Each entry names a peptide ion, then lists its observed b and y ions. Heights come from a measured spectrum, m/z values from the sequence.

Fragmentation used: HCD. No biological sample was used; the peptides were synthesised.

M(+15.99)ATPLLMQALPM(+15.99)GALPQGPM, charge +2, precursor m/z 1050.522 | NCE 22
BEGIN PEAKS
219.080 2 b2
247.111 11 y2
304.133 9 y3
320.127 3 b3
432.191 2 y4
529.244 100 y5
642.328 11 y6
643.348 7 b6
770.387 3 y8
774.389 7 b7
902.447 5 b8
973.485 13 b9
1014.475 81 y10
1086.569 55 b10
1127.559 7 y11
1198.596 3 y12
1326.654 4 y13
1330.657 2 b12
1387.678 1 b13
1457.695 2 y14
1458.715 6 b14
1571.799 27 b15
1796.911 2 b17
1853.932 2 b18
END PEAKS

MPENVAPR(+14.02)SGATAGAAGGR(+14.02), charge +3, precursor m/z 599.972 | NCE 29
BEGIN PEAKS
229.101 7 b2
358.143 10 b3
374.215 3 y4
445.252 1 y5
472.186 6 b4
502.273 12 y6
562.779 3 b11++
571.254 7 b5
573.310 6 y7
578.813 41 y13++
613.303 3 b12++
614.331 100 y14++
642.292 3 b6
663.865 38 y15++
674.358 4 y8
712.851 3 b15++
720.887 88 y16++
785.408 94 y17++
833.935 94 y18++
889.449 1 y11
END PEAKS

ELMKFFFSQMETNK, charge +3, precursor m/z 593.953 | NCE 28
BEGIN PEAKS
147.113 7 y1
243.134 11 b2
261.156 12 y2
311.647 8 y5++
362.203 27 y3
374.174 2 b3
375.676 4 y6++
398.707 1 b6++
419.192 7 y7++
491.246 42 y4
492.726 3 y8++
502.269 2 b4
622.286 100 y5
649.338 3 b5
703.842 12 y11++
750.345 29 y6
760.352 4 b12++
769.363 22 y12++
796.406 12 b6
825.905 2 y13++
837.377 48 y7
943.475 5 b7
984.445 9 y8
1030.507 3 b8
1131.514 3 y9
1158.565 3 b9
1278.582 4 y10
END PEAKS

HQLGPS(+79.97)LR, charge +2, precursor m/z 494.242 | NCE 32
BEGIN PEAKS
175.119 32 y1
266.125 100 b2
288.203 26 y2
379.209 18 b3
609.276 6 y5
722.360 7 y6
END PEAKS

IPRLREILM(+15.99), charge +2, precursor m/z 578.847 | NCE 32
BEGIN PEAKS
166.053 100 y1
211.144 3 b2
279.137 60 y2
318.719 12 b5++
367.245 9 b3
383.240 51 b6++
392.221 7 y3
439.782 35 b7++
473.779 10 y7++
496.324 98 b8++
522.305 32 y8++
636.430 6 b5
790.449 17 y6
878.557 4 b7
991.641 3 b8
END PEAKS

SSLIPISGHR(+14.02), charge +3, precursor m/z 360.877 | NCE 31
BEGIN PEAKS
175.071 11 b2
189.135 26 y1
192.111 1 y3++
235.627 1 y4++
288.155 8 b3
292.169 1 y5++
326.194 3 y2
340.696 34 y6++
383.215 12 y3
401.239 4 b4
470.247 100 y4
498.292 2 b5
583.331 32 y5
680.384 40 y6
END PEAKS